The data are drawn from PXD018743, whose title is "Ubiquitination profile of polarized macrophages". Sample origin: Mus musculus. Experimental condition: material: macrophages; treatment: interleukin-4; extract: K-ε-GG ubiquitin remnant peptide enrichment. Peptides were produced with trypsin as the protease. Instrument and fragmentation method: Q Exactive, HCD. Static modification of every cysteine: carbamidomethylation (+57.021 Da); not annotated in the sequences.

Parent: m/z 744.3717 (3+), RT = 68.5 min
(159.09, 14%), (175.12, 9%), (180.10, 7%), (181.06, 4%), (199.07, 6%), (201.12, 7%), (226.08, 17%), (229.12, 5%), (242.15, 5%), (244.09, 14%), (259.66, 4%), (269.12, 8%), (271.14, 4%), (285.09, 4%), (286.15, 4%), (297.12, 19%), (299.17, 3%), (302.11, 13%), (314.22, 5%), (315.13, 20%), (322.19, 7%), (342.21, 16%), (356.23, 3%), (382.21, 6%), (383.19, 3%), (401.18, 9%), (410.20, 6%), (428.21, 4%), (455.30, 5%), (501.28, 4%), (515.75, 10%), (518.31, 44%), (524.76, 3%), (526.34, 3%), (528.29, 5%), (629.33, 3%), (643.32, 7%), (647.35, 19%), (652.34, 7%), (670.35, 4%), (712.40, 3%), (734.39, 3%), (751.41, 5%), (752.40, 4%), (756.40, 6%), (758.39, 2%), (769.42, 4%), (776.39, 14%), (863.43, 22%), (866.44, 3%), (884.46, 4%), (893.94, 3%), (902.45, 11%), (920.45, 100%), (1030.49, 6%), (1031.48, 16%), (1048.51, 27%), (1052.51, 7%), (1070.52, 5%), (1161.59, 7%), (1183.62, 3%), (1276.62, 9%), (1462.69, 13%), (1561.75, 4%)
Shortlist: {"ENALK[+114.0429]VWDLQGSEEPVFR": "99%"}
Molecular formula: C99H151N27O32 | Monoisotopic mass: 2230.1018 Da | Precursor error: -3.8 ppm | Share of listed intensity explained: 90% | Backbone bonds with an ion: 15 of 17 | Protein: WD repeat-containing protein 74 (Wdr74, Q8VCG3) | Organism: Mus musculus
Annotation: {"920.45": "y8", "518.31": "y4", "1048.51": "y9", "863.43": "y7", "315.13": "b3", "647.35": "y5", "297.12": "b3-H2O", "226.08": "b2-H2O", "1031.48": "y9-NH3", "342.21": "int K[+114.0429]V", "244.09": "b2", "776.39": "y6", "159.09": "imm W", "302.11": "int WD", "1462.69": "y12", "902.45": "y14++", "515.75": "y9-H2O++", "175.12": "y1", "1276.62": "y11", "401.18": "int VWD", "1161.59": "y10", "652.34": "b5-H2O", "322.19": "y2", "643.32": "int K[+114.0429]VWD", "1052.51": "b8-H2O", "201.12": "int DL-CO", "410.20": "b4-H2O", "1030.49": "y9-H2O", "751.41": "b6-H2O", "242.15": "int LQ", "1070.52": "b8", "528.29": "int K[+114.0429]VW", "455.30": "int LK[+114.0429]V", "314.22": "int K[+114.0429]V-CO", "229.12": "int DL", "259.66": "y4++", "501.28": "y4-NH3", "769.42": "b6", "752.40": "b6-NH3", "1561.75": "y13", "670.35": "b5", "428.21": "b4", "286.15": "int VW", "1183.62": "b9", "524.76": "y9++", "299.17": "int NAL", "893.94": "y14-NH3++", "356.23": "int LK[+114.0429]", "526.34": "int ALK[+114.0429]V", "758.39": "y6-H2O"}